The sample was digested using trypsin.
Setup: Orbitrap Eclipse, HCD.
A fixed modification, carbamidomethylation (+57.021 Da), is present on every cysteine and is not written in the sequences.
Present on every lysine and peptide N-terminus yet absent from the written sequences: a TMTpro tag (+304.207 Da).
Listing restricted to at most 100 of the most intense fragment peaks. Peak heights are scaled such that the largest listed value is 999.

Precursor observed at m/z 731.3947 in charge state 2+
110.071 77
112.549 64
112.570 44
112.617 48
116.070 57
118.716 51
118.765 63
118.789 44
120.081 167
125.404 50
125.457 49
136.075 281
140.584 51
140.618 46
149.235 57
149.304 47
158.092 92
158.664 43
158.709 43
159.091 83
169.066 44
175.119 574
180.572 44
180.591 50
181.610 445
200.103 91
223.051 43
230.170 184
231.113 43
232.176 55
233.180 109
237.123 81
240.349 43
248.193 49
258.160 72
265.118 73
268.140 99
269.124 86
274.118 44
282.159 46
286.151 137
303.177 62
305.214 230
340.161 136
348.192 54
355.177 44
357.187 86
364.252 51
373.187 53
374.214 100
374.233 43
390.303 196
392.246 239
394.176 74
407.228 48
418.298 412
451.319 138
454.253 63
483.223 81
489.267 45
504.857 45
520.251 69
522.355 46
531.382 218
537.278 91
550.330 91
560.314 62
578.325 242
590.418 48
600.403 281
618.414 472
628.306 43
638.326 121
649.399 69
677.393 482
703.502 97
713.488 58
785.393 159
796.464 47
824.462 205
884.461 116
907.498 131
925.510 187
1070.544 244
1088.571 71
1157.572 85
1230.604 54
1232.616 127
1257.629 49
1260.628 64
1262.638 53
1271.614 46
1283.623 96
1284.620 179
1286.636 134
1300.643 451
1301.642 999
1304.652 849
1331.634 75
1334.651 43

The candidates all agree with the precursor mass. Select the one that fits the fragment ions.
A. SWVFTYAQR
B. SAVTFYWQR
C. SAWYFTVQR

Candidate A.

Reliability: 99%
Interpreted peaks: imm F (120.081), imm Y (136.075), y1-NH3 (158.092), imm W (159.091), y1 (175.119), y2-NH3 (286.151), y2 (303.177), tag ion (305.214), internal-VFT (348.192), y3-NH3 (357.187), a1 (364.252), y3 (374.214), b1 (392.246), internal-FTYA (483.223), y4-NH3 (520.251), y4 (537.278), a2 (550.330), b2-H2O (560.314), b2 (578.325), y5 (638.326), a3 (649.399), b3 (677.393), y6 (785.393), a4 (796.464), b4 (824.462), y7 (884.461), b5-H2O (907.498), b5 (925.510), y8 (1070.544), b6 (1088.571)